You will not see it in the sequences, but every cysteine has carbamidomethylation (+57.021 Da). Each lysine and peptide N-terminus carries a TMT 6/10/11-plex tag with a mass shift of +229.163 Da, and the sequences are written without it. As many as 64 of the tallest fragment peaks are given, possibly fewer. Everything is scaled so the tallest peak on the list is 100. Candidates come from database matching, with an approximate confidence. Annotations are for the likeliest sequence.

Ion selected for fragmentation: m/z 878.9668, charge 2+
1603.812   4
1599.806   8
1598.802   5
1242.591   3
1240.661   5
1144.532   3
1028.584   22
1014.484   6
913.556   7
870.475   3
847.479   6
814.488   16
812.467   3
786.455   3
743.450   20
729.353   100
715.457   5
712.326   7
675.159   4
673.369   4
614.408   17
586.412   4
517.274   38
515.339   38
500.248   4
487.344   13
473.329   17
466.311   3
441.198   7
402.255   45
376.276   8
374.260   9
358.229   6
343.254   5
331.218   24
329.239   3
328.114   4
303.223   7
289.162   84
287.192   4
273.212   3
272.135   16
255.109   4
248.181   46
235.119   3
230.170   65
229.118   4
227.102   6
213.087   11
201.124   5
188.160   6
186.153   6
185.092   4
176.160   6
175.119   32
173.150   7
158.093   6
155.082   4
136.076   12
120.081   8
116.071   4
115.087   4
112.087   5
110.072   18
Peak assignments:
175.12 y1
289.16 y2
517.27 y4
729.35 y6
1014.48 y9
1242.59 y11
331.22 b1
402.26 b2
515.34 b3
614.41 b4
743.45 b5
814.49 b6
913.56 b7
1028.58 b8
1240.66 b10
158.09 y1-NH3
272.14 y2-NH3
500.25 y4-NH3
712.33 y6-NH3
303.22 a1
374.26 a2
487.34 a3
586.41 a4
715.46 a5
185.09 DP-CO internal
201.12 VE-CO internal
213.09 DP internal
229.12 VE internal
328.11 DPD internal
441.20 DPDL internal
112.09 Imm-R-NH3
230.17 intact tag
Best match: TAIVEAVDPDLDNR
Conf.: 0.99
Alternative assignments: nothing close
PTMs: only the fixed ones | Chemical formula: C72[13C]4H126N19[15N]O27 | Calculated monoisotopic mass: 1755.9206 Da | Mass error: -0.9 ppm | Intensity explained: 74% | Bond coverage: 11 of 13 | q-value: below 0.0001 | Source protein: ATP-dependent zinc metalloprotease FtsH (ftsH, Q31PP7) | Organism: Synechococcus elongatus | Observed mass: 1755.919 Da

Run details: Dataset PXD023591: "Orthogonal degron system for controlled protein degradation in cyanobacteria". Sample: Synechococcus elongatus PCC 7942 = FACHB-805. Sample conditions: strain: PCC 7942; method: TMT labelling, nanoLC-MS/MS Q Exactive HF-X, HCD DDA; mixed conditions: uninduced, 2 h induced, 4 h induced degron system (3 replicates each). Enzymatic digestion was performed using trypsin.